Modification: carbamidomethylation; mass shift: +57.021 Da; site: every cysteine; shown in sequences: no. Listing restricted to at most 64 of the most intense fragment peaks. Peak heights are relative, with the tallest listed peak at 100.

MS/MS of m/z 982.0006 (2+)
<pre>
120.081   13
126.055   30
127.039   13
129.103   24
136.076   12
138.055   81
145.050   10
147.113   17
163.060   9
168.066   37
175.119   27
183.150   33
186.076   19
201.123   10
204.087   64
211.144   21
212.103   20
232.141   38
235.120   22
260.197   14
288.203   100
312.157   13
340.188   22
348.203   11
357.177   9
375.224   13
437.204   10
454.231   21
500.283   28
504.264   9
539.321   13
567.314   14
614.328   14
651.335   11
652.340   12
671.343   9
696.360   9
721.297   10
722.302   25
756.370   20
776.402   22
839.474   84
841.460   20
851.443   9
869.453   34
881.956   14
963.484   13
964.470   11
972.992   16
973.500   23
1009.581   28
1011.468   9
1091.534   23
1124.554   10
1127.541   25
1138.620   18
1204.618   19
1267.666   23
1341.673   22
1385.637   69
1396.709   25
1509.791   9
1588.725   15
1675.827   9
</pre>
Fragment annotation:
288.203 y2
839.474 y7
183.150 a2
500.283 y4
1009.581 y9
175.119 y1
1396.709 y12
1267.666 y11
973.500 prec-NH3^2
340.188 b3
454.231 b4
211.144 b2
1138.620 y10
614.328 y5
567.314 b5
539.321 a5
1124.554 b10
437.204 b4-NH3
357.177 int(LEN)
696.360 b6
1675.827 b15
1509.791 y13
1011.468 b9
Peptide: PLENLEEEGLPKNPDLR [fairly high, 90%]
Chemical formula: C85H139N23O30 | Calculated mass: 1962.0058 Da | Mass error: -9.8 ppm | Intensity explained: 39% | Bond coverage: 13 of 16 | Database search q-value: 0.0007 | From protein: 26S proteasome non-ATPase regulatory subunit 6 (PSMD6, Q15008) | Organism: Homo sapiens | Observed mass: 1961.987 Da | Order taken from the database: P1-L2, P11-K12, P14-D15

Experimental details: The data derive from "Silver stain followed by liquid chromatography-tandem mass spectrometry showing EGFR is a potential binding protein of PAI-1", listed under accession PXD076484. Taxonomy: Homo sapiens. Recorded for this sample: strain: Panc-1; material: pancreatic ductal adenocarcinoma cells; treatment: pull-down with bait Flag-PAI-1; extract: anti-Flag immunoprecipitate. Proteolytic enzyme: trypsin. Instrument: Q Exactive Plus; fragmentation: HCD.